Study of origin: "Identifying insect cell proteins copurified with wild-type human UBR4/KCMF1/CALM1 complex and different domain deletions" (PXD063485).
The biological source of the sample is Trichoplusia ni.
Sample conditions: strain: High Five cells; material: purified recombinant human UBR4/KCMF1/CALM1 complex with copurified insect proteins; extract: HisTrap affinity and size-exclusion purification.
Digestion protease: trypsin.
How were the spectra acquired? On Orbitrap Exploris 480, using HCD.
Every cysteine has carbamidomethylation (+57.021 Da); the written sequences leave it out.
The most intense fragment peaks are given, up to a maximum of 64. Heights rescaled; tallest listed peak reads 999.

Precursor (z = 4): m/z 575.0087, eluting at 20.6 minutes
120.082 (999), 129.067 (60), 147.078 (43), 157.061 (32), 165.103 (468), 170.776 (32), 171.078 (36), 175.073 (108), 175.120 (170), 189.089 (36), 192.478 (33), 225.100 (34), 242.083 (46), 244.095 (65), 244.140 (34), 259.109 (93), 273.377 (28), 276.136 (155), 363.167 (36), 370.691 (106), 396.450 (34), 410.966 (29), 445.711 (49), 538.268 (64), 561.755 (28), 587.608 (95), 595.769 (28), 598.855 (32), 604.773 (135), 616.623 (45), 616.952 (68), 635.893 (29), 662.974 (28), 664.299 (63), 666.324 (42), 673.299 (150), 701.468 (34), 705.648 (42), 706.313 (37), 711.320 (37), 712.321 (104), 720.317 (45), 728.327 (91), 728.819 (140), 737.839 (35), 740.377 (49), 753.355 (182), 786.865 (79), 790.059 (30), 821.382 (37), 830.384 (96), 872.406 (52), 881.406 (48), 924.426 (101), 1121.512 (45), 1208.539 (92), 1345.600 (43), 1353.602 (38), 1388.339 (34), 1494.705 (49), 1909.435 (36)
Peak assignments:
imm. F 120.082
int. SS-28 147.078
int. SS-18 157.061
int. ST-18 171.078
int. SS 175.073
y1 175.120
int. ST 189.089
int. HS 225.100
b2-17 259.109
b2 276.136
b3 363.167
y7(2+) 445.711
y4 538.268
y16(3+) 587.608
y11-18(2+) 595.769
y11(2+) 604.773
y17(3+) 616.623
y17(3+) isotope 616.952
y12-18(2+) 664.299
y5 666.324
y12(2+) 673.299
y13-18(2+) 728.327
y13-17(2+) 728.819
y6 753.355
y14(2+) 786.865
y15-18(2+) 821.382
y15(2+) 830.384
y7-18 872.406
y17(2+) 924.426
y10 1121.512
y11 1208.539
y12 1345.600
Sequence: FQSSSTSVQHSGSSHSQTFDR (0.99)
Elemental formula: C94H141N31O37
Theoretical neutral mass: 2296.0105 Da
Precursor mass error: -2.1 ppm
Source protein: Titin isoform X1 (LOC113495447, A0A7E5VNR1)
Residues: 143-163
Protein's organism: Trichoplusia ni
Order taken from the database: F1-Q2, V8-Q9, G12-S14, T18-D20